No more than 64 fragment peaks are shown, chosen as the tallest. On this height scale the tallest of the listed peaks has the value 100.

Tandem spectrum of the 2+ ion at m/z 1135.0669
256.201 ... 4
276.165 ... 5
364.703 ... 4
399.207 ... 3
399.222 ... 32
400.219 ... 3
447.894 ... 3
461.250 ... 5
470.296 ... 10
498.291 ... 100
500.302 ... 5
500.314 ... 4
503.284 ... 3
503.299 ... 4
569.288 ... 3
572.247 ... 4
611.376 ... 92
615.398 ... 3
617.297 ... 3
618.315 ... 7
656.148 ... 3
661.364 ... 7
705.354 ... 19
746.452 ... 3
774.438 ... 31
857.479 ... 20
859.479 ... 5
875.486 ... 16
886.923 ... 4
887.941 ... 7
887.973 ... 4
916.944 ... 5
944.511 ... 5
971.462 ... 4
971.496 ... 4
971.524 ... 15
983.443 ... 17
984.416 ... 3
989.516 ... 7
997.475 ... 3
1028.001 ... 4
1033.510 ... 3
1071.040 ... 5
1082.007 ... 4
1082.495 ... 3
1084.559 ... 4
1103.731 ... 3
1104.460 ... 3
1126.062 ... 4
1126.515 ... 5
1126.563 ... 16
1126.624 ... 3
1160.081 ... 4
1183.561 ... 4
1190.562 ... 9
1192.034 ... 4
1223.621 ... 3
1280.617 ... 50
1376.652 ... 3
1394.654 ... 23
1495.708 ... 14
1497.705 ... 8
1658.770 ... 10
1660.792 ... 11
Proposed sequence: [Carbamidomethyl]-IIDVIYTNPTVDYSDNLTR
Certainty: more likely than not
Labelled peaks: [(498.291, "b4"), (611.376, "b5"), (1280.617, "y11"), (399.222, "b3"), (774.438, "b6"), (1394.654, "y12"), (857.479, "b7-H2O"), (705.354, "y6"), (983.443, "y8"), (1126.563, "precursor-NH3^2"), (875.486, "b7"), (971.524, "b8-H2O"), (1495.708, "y13"), (470.296, "a4"), (1658.770, "y14"), (618.315, "y5"), (989.516, "b8"), (276.165, "y2"), (1183.561, "y10"), (1126.062, "precursor-H2O^2"), (503.299, "y4"), (256.201, "a2"), (1082.495, "y9"), (1376.652, "y12-H2O")]

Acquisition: The sample was obtained from Homo sapiens. Cleavage enzyme: trypsin.